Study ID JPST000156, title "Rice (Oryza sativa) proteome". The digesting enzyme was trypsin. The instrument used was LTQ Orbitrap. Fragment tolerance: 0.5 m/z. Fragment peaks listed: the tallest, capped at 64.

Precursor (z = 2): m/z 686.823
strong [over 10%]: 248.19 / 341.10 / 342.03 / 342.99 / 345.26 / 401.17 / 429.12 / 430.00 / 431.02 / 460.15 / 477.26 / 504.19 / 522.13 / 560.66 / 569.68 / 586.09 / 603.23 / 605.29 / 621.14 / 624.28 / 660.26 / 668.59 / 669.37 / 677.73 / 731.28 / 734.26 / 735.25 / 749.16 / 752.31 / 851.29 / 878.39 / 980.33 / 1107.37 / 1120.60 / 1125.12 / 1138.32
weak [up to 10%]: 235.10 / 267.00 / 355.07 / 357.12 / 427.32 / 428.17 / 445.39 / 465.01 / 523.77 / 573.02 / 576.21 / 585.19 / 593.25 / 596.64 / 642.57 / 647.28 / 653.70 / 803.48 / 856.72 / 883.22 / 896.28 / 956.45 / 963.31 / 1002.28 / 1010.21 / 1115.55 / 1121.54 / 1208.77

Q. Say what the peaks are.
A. 235.10 = b2 | 248.19 = y2 | 460.15 = y4-NH3 | 477.26 = y4 | 504.19 = b5-H2O | 522.13 = b5 | 569.68 = y10++ | 593.25 = a6 | 603.23 = b6-H2O | 605.29 = y11++ | 621.14 = b6 | 624.28 = y5 | 677.73 = precursor-H2O++ | 731.28 = b7-H2O | 734.26 = y6-H2O | 735.25 = y6-NH3 | 749.16 = b7 | 752.31 = y6 | 851.29 = y7 | 878.39 = b8-H2O | 896.28 = b8 | 963.31 = y8-NH3 | 980.33 = y8 | 1010.21 = b9 | 1107.37 = b10-H2O | 1125.12 = b10 | 1138.32 = y10

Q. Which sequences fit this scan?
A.
1. YAGTEVQFNDTK	99%

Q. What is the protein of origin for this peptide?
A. 20 kDa chaperonin, chloroplastic (Os06g0196900, Q69Y99), residues 127 to 138; number of other genes with the same peptide: 4.